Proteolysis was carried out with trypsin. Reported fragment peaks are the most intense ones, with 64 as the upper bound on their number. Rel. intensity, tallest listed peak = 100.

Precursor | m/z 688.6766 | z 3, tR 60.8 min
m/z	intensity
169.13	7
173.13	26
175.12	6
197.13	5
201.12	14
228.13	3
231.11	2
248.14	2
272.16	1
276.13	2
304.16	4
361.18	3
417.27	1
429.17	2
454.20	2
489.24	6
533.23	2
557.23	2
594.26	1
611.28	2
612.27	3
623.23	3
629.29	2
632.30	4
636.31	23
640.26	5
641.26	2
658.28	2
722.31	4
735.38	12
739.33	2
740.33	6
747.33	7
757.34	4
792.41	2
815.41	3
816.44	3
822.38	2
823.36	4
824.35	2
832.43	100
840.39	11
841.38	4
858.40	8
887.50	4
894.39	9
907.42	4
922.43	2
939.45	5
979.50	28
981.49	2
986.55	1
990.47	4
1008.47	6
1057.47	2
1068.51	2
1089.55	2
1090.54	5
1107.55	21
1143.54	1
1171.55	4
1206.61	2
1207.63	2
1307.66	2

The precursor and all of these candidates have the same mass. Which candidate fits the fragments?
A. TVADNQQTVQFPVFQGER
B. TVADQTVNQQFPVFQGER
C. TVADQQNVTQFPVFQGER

It's A: TVADNQQTVQFPVFQGER.

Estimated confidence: 0.99
Peak annotations: 169.13 = PV-CO internal; 173.13 = a2+; 175.12 = y1+; 197.13 = PV internal; 201.12 = b2+; 228.13 = VQ internal; 248.14 = QF-CO internal; 272.16 = b3+; 276.13 = QF internal; 304.16 = y2+; 361.18 = y3+; 429.17 = ADNQ internal; 489.24 = y4+; 611.28 = b6-H2O+; 612.27 = b6-NH3+; 629.29 = b6+; 636.31 = y5+; 735.38 = y6+; 739.33 = b7-H2O+; 740.33 = b7-NH3+; 757.34 = b7+; 815.41 = y7-NH3+; 832.43 = y7+; 840.39 = b8-H2O+; 858.40 = b8+; 939.45 = b9-H2O+; 979.50 = y8+; 1068.51 = b10-NH3+; 1089.55 = y9-H2O+; 1090.54 = y9-NH3+; 1107.55 = y9+; 1206.61 = y10+